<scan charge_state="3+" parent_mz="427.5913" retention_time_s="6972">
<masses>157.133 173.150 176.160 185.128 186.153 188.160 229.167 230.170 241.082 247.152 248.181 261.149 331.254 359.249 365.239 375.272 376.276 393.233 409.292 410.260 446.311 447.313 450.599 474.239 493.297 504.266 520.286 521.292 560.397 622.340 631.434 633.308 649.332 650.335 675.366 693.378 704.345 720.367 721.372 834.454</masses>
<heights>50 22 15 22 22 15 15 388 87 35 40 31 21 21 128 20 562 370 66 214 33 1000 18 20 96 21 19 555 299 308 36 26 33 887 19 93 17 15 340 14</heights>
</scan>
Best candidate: [TMT6plex]-YQEALAK[TMT6plex], 99%
Formula: C53[13C]8H99N11[15N]2O16; Calculated mass: 1279.7542 Da; Precursor error: -1.6 ppm; Share of listed intensity explained: 87%; Bond coverage: 6 of 6; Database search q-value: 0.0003; Protein match: Superoxide dismutase [Mn], mitochondrial (SOD2, P04179); Protein positions: 69-75; Taxon: Homo sapiens; Residues the ladder does not order: none
Marked peaks: int AL-CO at 157.13 | int AL at 185.13 | tag ion at 230.17 | y1-NH3 at 359.25 | a1 at 365.24 | y1 at 376.28 | b1 at 393.23 | y2 at 447.31 | a2 at 493.30 | b2-NH3 at 504.27 | b2 at 521.29 | y3 at 560.40 | a3 at 622.34 | y4 at 631.43 | b3-NH3 at 633.31 | b3 at 650.34 | a4 at 693.38 | b4-NH3 at 704.35 | b4 at 721.37 | b5 at 834.45

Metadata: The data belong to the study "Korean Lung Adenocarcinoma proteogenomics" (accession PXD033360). Species of origin: Homo sapiens. Recorded for this sample: material: lung tissue; clinical group: never-smoker lung adenocarcinoma without EGFR or ALK alteration; extract: tryptic peptides, high-pH reversed-phase fraction, global proteome; fraction: 20. Digestion was done with trypsin. Peptides were fragmented with HCD and the spectra were recorded on Q Exactive.